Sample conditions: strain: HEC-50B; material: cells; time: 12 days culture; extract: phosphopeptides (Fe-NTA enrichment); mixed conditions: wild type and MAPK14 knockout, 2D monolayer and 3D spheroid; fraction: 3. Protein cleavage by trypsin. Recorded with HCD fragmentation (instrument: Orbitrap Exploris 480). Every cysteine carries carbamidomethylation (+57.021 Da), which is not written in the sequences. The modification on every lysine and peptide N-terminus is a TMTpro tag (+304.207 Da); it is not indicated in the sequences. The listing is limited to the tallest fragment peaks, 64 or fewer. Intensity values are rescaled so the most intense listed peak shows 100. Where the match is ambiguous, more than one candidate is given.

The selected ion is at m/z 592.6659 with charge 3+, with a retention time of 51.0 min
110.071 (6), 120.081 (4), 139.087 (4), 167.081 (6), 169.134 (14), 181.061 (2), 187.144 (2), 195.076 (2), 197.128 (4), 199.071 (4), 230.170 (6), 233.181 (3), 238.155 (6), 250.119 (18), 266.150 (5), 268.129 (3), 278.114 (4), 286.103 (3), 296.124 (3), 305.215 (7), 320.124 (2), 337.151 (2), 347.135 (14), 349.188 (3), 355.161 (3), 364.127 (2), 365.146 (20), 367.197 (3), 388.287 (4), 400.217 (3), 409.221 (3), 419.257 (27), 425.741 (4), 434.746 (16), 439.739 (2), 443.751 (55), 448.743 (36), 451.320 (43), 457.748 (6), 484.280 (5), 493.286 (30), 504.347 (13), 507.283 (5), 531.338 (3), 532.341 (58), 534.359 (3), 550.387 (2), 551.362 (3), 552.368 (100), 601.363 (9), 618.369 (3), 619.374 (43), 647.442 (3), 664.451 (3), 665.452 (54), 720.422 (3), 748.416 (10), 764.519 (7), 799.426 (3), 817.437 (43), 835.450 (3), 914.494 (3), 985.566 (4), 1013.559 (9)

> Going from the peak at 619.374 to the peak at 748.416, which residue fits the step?
The spacing of 129.042 matches glutamate (E), whose residue mass is 129.043.

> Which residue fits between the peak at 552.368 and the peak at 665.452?
gap=113.084; residue=leucine or isoleucine (L/I); residue mass=113.084

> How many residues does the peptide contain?
A total of 10 residues.

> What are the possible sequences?
NLSES(ph)PVITK
Estimated probability: 99%

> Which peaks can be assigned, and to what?
451.32: y1
552.37: y2
665.45: y3
764.52: y4
419.26: b1
532.34: b2
619.37: b3
748.42: b4
534.36: y2-H2O
647.44: y3-H2O
601.36: b3-H2O
817.44: b5-H3PO4
914.49: b6-H3PO4
1013.56: b7-H3PO4
504.35: a2
720.42: a4
169.13: int. PV-CO
197.13: int. PV
364.13: int. S(ph)PV
305.22: tag ion